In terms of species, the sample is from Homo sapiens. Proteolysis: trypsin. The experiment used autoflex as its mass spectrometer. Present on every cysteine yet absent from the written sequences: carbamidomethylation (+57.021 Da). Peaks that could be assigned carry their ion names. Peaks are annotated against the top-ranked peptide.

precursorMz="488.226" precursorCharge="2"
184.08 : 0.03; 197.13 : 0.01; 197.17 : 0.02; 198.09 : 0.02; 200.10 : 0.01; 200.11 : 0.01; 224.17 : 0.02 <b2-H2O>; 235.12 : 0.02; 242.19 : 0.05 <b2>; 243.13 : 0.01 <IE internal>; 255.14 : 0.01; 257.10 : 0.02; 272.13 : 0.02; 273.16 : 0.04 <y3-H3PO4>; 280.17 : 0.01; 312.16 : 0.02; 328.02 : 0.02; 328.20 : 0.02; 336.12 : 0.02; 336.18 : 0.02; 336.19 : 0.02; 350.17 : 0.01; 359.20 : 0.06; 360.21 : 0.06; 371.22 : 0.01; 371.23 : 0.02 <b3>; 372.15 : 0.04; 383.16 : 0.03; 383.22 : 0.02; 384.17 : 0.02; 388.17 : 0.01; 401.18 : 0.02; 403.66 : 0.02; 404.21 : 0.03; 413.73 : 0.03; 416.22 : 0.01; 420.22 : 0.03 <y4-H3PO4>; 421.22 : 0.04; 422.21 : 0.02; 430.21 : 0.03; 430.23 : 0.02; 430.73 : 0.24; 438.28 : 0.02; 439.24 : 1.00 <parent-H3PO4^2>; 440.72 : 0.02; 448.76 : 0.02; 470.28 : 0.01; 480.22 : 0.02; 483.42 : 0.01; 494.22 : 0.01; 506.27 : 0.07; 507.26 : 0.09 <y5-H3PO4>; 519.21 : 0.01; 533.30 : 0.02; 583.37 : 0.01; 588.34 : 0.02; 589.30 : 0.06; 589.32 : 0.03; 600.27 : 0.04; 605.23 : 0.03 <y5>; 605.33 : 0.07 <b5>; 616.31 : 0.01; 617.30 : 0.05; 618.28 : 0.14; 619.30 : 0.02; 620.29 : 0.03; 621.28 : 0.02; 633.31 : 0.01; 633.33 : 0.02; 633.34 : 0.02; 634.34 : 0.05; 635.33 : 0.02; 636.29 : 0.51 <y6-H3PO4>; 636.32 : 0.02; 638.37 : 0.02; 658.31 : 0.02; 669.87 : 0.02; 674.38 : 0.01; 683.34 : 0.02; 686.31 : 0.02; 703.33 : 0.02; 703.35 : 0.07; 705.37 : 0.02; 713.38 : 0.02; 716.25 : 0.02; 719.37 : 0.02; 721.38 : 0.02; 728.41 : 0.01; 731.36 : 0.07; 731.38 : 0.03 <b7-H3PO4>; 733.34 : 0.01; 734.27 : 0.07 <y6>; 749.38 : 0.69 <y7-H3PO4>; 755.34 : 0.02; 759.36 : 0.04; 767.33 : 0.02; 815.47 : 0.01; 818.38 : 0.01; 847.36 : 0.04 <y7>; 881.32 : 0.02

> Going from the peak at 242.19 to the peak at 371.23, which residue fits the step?
Spacing 129.04 -> glutamate (E), residue mass 129.04.

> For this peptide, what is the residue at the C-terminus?
K, lysine.

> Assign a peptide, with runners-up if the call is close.
1) KIESFGS[+79.9663]K, very high

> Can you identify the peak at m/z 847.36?
Assignment for m/z 847.36: y7, i.e. the last 7 residues (IESFGSK), charge 1+.